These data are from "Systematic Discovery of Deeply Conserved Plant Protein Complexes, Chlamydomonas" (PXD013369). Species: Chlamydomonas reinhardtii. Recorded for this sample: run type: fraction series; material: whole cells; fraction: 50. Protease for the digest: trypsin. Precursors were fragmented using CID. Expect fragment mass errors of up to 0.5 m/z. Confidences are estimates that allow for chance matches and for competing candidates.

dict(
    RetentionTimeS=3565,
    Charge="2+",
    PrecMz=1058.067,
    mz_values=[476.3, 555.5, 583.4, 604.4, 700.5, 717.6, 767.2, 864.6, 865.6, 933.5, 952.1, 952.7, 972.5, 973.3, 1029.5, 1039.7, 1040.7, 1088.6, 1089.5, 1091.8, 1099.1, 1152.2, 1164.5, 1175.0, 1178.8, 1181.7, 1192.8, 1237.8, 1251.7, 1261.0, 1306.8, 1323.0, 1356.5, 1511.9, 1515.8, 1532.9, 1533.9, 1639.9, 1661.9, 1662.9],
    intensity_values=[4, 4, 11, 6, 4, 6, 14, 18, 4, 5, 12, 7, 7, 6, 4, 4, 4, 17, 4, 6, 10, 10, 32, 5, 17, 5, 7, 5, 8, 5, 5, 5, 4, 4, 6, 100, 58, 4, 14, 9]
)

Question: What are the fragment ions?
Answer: 476.3: y4 | 604.4: y5 +Q | 717.6: y6 +L | 864.6: y7 +F | 1091.8: y9 +NI | 1192.8: y10 +T | 1306.8: y11 +N | 1532.9: y13 +PE | 767.2: y13++ | 1661.9: y14 +E | 952.1: y17++ +AGL | 583.4: b6 | 1251.7: b12 | 1511.9: b14 +FL | 1639.9: b15 +Q | 700.5: y6-NH3 | 1515.8: y13-NH3 | 555.5: a6 | 865.6: y7 M+1 | 1533.9: y13 M+1 | 1662.9: y14 M+1

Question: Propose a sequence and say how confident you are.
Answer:
1. IVAGLEPENTNIFLQMLGR | 0.99

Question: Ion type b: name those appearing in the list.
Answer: b6, b12, b14 and b15.

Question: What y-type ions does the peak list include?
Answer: y4, y5, y6, y7, y9, y10, y11, y13, y14 and y17.

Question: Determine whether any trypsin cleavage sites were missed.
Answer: No, none.